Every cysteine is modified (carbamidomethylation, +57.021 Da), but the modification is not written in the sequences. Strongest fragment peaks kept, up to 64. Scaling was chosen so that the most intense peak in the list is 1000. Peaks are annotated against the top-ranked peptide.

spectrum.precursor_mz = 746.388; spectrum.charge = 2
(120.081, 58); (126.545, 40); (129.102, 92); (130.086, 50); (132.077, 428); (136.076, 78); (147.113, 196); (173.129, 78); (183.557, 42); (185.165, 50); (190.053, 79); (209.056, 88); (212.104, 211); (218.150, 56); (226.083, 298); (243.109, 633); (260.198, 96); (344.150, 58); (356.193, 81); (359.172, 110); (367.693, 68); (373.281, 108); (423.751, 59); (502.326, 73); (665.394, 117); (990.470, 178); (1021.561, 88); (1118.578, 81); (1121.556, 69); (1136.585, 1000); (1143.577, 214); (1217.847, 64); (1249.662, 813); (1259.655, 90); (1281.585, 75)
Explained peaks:
y9	1136.585
y10	1249.662
b2	243.109
b2-NH3	226.083
y1	147.113
y5	665.394
y3	373.281
y2	260.198
y1-H2O	129.102
y8	1021.561
b3	356.193
y9-H2O	1118.578
imm(Y)	136.076
y4	502.326
y1-NH3	130.086
Sequence: NQIDDLQYELLK
Assignment confidence: 99%
Elemental formula: C66H106N16O23 | Matched intensity: 64% | Bond coverage: 8 of 11 | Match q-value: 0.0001 | Protein: E3 ubiquitin protein ligase (LOC113491748, A0A7E5V8V6) | Observed mass: 1490.761 Da | Order not shown by the fragments: N1-Q2, D5-Q7

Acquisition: Species in the dataset: Spodoptera frugiperda and Trichoplusia ni. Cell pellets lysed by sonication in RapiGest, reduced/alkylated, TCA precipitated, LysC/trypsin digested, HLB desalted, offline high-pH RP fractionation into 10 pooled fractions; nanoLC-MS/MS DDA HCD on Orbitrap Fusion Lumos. Sample details: strain: High Five; material: cells; extract: tryptic peptides, high pH reversed-phase prefractionated; method: MaxQuant Andromeda peak list, HCD FTMS. The proteins underwent trypsin digestion. Note that fragments of known charge are reported as if singly charged.